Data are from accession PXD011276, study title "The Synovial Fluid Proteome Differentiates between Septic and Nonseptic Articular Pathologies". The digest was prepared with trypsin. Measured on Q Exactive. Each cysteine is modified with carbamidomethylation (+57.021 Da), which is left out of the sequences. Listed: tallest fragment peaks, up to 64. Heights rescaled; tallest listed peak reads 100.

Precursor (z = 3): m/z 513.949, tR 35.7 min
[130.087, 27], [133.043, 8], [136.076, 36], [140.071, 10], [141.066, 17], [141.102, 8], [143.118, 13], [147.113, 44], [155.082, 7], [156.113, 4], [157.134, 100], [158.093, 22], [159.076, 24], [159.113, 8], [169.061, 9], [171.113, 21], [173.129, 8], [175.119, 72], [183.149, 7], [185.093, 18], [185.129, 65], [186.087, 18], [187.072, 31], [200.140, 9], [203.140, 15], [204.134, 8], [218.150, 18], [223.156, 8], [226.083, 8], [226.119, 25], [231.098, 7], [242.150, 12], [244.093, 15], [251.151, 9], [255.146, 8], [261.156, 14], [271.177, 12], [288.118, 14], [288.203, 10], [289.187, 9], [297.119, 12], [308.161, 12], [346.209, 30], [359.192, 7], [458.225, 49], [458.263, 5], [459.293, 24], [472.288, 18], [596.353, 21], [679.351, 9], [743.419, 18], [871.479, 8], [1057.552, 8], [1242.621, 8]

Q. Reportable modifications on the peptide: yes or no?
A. Modifications to report: none.

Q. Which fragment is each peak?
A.
mz,ion
130.09,y1-NH3
147.11,y1
157.13,a2
185.13,b2
200.14,y2-H2O
218.15,y2
226.08,internal GEG-H2O
242.15,internal AIG
244.09,internal GEG
271.18,y3-H2O
289.19,y3
346.21,y4
459.29,y5
596.35,y6
743.42,y7
871.48,y8
1242.62,y12

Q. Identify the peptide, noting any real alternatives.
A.
- IAIGEGQQFHLGAAK | 99%

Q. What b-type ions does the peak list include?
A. b2.

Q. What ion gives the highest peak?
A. mz=157.134; ion=a2; description=the first 2 residues (IA), charge 1+, minus CO

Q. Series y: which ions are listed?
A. y1, y2, y3, y4, y5, y6, y7, y8 and y12.